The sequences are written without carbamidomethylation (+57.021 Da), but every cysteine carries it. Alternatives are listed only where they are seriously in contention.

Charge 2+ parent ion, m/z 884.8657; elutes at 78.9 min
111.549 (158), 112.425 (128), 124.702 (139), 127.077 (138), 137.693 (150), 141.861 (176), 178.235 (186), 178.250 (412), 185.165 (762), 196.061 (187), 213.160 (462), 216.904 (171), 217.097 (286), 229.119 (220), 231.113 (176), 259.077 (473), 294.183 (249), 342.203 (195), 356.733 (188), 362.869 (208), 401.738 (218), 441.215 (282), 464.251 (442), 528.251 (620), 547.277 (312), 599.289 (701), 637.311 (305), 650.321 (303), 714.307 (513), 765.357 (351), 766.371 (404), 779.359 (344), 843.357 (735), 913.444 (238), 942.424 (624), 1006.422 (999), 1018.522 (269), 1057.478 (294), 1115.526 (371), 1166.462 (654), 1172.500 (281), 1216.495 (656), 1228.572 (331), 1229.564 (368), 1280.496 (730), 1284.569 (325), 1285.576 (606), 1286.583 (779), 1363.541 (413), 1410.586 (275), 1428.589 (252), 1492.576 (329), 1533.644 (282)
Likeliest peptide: LVEM(ox)NCYEDASM(ox)FK - 99%
Calculated monoisotopic mass: 1767.7154 Da
Explained intensity: 49%
Cleavages seen: 11 of 13
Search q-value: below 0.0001
Neutral mass: 1767.717 Da
Fragment matches: 1006.42 -> y8; 185.17 -> a2; 843.36 -> y7; 1280.50 -> y10; 599.29 -> y5; 1216.50 -> y10-CH4SO; 1166.46 -> y9; 942.42 -> y8-CH4SO; 528.25 -> y4; 714.31 -> y6; 213.16 -> b2; 464.25 -> y4-CH4SO; 1363.54 -> y11-CH4SO; 779.36 -> y7-CH4SO; 1492.58 -> y12-CH4SO; 441.22 -> y3; 294.18 -> y2; 342.20 -> b3

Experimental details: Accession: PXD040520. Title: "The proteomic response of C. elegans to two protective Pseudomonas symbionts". Organism of origin: Caenorhabditis elegans. Conditions of this sample: material: whole body; genotype: wild type; treatment: Escherichia coli OP50 (control); time: 12 h post L4 (young adult); medium: peptone-free medium plates. Digestion was done with trypsin. Fragmentation was carried out by HCD, with Orbitrap Fusion Lumos as the instrument.